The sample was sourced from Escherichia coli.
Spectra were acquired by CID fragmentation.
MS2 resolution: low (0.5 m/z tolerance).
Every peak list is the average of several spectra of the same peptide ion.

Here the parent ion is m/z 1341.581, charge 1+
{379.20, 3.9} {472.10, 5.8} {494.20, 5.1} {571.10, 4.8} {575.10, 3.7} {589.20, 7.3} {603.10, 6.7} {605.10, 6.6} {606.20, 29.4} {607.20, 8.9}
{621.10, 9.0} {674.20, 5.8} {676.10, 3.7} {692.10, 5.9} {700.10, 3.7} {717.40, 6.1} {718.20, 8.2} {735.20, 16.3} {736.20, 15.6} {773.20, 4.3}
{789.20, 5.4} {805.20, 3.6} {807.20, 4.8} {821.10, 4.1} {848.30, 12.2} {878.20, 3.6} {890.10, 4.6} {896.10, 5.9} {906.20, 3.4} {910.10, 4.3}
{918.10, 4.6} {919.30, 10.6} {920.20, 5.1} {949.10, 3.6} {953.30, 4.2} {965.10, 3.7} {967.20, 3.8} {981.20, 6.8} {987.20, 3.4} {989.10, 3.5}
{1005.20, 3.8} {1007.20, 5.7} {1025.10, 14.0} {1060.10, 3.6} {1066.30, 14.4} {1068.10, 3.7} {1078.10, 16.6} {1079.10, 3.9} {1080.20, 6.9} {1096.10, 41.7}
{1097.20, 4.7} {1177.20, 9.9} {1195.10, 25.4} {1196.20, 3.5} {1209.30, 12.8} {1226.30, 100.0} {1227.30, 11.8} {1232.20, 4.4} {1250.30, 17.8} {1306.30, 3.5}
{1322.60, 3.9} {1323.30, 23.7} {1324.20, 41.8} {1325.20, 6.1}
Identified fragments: 606.20: y5, 718.20: b6-H2O, 735.20: y6, 848.30: y7, 919.30: y8, 920.20: y8 13C, 1025.10: b8, 1066.30: y9, 1078.10: b9-H2O, 1079.10: b9-H2O 13C, 1096.10: b9, 1097.20: b9 13C, 1177.20: b10-H2O, 1195.10: b10, 1196.20: b10 13C, 1209.30: y10-NH3, 1226.30: y10, 1227.30: y10 13C, 1323.30: p-H2O
Leading candidate: DC(cam)FALEC(cam)EAVK (confidence 0.99)
Chemical formula: C56H88N14O20S2
Monoisotopic mass: 1340.5741 Da
Share of listed intensity explained: 56%
Protein match: Phosphoenolpyruvate synthase (ppsA, P23538)
Protein positions: 620-630
Organism: Escherichia coli